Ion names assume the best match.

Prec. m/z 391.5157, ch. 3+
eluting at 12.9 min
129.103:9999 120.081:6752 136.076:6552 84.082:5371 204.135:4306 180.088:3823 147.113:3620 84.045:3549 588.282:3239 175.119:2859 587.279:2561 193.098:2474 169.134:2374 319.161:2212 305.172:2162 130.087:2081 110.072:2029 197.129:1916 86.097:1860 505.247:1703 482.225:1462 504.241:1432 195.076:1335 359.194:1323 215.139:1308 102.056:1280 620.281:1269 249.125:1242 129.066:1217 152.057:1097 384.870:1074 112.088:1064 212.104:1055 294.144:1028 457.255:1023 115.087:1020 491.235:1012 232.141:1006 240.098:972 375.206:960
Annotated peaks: 147.113 [y1 +K]; 204.135 [y2 +G]; 319.161 [y3 +D]; 482.225 [y4 +Y]; 505.247 [b4]; 620.281 [b5 +D]; 129.103 [y1-H2O]; 130.087 [y1-NH3]; 193.098 [a2]; 84.045 [imm Q-NH3]; 84.082 [imm K-NH3]; 112.088 [imm R-NH3]; 136.076 [imm Y]
Likeliest peptide: GYRQDAYDGK
ID confidence: high
Also possible: none close
Elemental formula: C50H73N15O18
Calculated mass: 1171.5258 Da
Explained intensity: 48%
Cleavages seen: 6 of 9
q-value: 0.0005
Protein's organism: Homo sapiens
Precursor neutral mass: 1171.525 Da
Residues whose order the peaks leave open: G1-Q4

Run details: Sample from Homo sapiens. The sample: treatment: vehicle (DMSO); time: 7 h; method: label-free. The peptides result from digestion with trypsin. Ions fragmented via HCD.